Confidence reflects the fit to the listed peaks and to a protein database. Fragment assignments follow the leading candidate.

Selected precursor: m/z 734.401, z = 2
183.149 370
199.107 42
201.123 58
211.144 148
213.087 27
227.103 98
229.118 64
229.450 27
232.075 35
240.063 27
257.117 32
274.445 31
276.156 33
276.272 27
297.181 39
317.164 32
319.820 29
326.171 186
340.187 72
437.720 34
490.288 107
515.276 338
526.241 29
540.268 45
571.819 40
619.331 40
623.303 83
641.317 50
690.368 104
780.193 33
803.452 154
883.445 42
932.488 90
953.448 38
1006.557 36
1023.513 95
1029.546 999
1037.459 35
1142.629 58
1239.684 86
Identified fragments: y2 = 276.156; y4 = 490.288; y5 = 619.331; y6 = 690.368; y7 = 803.452; y8 = 932.488; y9 = 1029.546; y9²⁺ = 515.276; y10 = 1142.629; y10²⁺ = 571.819; y11 = 1239.684; b2 = 229.118; b3 = 326.171; a2 = 201.123; PL-CO internal = 183.149; PE-CO internal = 199.107; PL internal = 211.144; DP internal = 213.087; PE internal = 227.103; LPE internal = 340.187; PELAE internal = 540.268; PELAET internal = 641.317
Ranked matches:
* LDPLPELAETIEK	near certain, 99%
Bond coverage: 9 of 12
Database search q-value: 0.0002
Protein's organism: Chlorobaculum tepidum
Order taken from the database: L1-D2, T10-I11, E12-K13

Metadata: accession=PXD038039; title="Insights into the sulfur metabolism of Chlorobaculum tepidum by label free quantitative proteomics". Organism: Chlorobaculum tepidum TLS. Enzyme: trypsin. Fragmentation = HCD.